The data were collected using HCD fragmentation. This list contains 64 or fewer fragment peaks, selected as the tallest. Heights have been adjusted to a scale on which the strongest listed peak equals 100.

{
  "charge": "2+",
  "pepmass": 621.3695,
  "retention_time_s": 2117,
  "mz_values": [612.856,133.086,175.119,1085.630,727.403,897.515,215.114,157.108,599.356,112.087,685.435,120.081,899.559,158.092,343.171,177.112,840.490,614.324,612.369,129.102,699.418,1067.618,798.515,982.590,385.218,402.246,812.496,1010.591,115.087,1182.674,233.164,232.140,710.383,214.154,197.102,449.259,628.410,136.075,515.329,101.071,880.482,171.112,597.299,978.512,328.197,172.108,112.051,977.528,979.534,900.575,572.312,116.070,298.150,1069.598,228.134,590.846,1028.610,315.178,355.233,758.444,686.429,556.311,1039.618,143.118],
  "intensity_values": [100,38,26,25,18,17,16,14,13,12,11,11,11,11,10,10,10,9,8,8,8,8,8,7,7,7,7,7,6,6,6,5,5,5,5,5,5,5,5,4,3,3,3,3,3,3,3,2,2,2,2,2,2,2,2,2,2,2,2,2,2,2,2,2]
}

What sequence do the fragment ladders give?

Converting the precursor at m/z 621.3695 (2+) to neutral mass gives 1240.724 Da.

y series (read from the C-terminus; start 19.018, water plus a proton):
y1 175.119: +156.101 = R
y2 232.140: +57.021 = G
y4 402.246: +170.106 = tentatively A + V, or G + L/I, order unknown
y5 515.329: +113.083 = L/I
y6 628.410: +113.081 = L/I
y7 685.435: +57.025 = G
y8 798.515: +113.080 = L/I
y9 899.559: +101.044 = T
y10 1028.610: +129.051 = E
y11 1085.630: +57.020 = G
Last y ion to whole peptide (MH+): 156.10 = R

b series, N-terminal residue first, counted from a proton (1.007):
b ion 343.171: +342.164 = tentatively R + W, order unknown
b ion 614.324: +271.153 = an unassigned stretch
b ion 727.403: +113.079 = L/I
b ion 840.490: +113.087 = L/I
b ion 897.515: +57.025 = G
b ion 1010.591: +113.076 = L/I
b ion 1067.618: +57.027 = G
(MH+ - H2O) less the final b ion: 156.10 = R

The spectrum matches RGETLGIIGLGR, whose calculated mass is 1240.725 Da. Caveat: nothing in these steps tells L from I.

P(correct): 0.99
Fragment matches:
immonium R-NH3	112.087
internal-LG-CO	143.118
y1-H2O	157.108
y1-NH3	158.092
internal-LG	171.112
y1	175.119
b2-NH3	197.102
y2-NH3	215.114
internal-GLG	228.134
y2	232.140
a3	315.178
y3-NH3	328.197
b3	343.171
y4-NH3	385.218
y4	402.246
b9++	449.259
y5	515.329
b6-NH3	597.299
precursor-H2O++	612.369
precursor-NH3++	612.856
b6	614.324
y6	628.410
y7	685.435
b7-NH3	710.383
b7	727.403
y8	798.515
a8	812.496
b8	840.490
b9-NH3	880.482
b9	897.515
y9	899.559
b10	1010.591
y10	1028.610
a11	1039.618
b11	1067.618
y11	1085.630